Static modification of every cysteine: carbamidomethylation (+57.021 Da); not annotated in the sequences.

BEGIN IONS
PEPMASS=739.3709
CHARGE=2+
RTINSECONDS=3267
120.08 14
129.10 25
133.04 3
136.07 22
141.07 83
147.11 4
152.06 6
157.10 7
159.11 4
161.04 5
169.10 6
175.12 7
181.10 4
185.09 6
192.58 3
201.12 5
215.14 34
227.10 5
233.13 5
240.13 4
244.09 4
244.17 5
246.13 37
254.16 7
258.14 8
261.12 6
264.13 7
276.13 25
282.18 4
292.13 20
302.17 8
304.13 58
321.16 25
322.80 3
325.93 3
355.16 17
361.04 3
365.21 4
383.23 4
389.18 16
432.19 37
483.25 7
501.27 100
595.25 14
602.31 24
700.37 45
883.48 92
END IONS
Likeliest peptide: (+43.01)-PYQYPALTPEQK
Confidence: 0.90
PTMs: carbamylation on the N-terminus; Chemical formula: C68H100N16O21; Calculated monoisotopic mass: 1476.7249 Da; Share of listed intensity explained: 74%; Protein: Fructose-bisphosphate aldolase A (ALDOA, P04075); Observed mass: 1476.727 Da; Order not fixed by the main ion series: P5-L7, P9-Q11
What each peak is:
129.10 → y1-H2O+
136.07 → imm. Y
141.07 → b1+
147.11 → y1+
169.10 → int PA
215.14 → int LT
227.10 → int PE
233.13 → int YP-CO
258.14 → y2-NH3+
261.12 → int YP
264.13 → int YQ-CO
276.13 → a2+
282.18 → int PAL
292.13 → int YQ
304.13 → b2+
355.16 → int PEQ
383.23 → int PALT
389.18 → int QYP
432.19 → b3+
483.25 → y4-H2O+
501.27 → y4+
595.25 → b4+
602.31 → y5+
883.48 → y8+

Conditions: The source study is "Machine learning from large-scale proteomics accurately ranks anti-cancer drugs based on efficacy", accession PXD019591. Species sampled: Homo sapiens. Sample details: material: cancer cell line. Protease used: trypsin. Mass spectrometer: Q Exactive Plus.